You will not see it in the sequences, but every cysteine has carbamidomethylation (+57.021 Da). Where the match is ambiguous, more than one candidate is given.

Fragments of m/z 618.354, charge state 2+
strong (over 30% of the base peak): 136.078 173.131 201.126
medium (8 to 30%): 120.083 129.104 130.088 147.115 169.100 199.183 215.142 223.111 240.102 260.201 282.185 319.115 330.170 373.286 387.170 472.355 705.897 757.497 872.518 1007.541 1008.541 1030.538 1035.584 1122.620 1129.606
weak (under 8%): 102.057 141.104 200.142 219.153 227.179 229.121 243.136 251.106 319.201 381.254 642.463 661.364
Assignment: ISYDDAVVLLK - almost certain, 99%
Modified residues: none
Monoisotopic mass: 1234.6809 Da
Share of listed intensity explained: 59%
Bond coverage: 9 of 10
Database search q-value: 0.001
Source protein: Asparagine--tRNA ligase (asnS, A0AAW8RH71)
Position in protein: 279-289
Protein's organism: Carnobacterium divergens
Measured neutral mass: 1234.693 Da
Order not shown by the fragments: A6-V7
Assignments: 129.104 [y1-H2O]; 130.088 [y1-NH3]; 136.078 [Y immonium]; 147.115 [y1]; 173.131 [a2]; 199.183 [int(LL-CO)]; 201.126 [b2]; 223.111 [int(SY-CO)]; 227.179 [int(LL)]; 251.106 [int(SY)]; 260.201 [y2]; 373.286 [y3]; 472.355 [y4]; 642.463 [y6]; 757.497 [y7]; 872.518 [y8]; 1035.584 [y9]; 1122.620 [y10]

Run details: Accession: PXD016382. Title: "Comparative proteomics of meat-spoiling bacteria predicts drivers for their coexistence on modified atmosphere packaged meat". Conditions of this sample: material: bacterial cells; medium: meat simulation medium; time: exponential growth phase. Digestion: trypsin. Instrument: Q Exactive HF-X; fragmentation: HCD.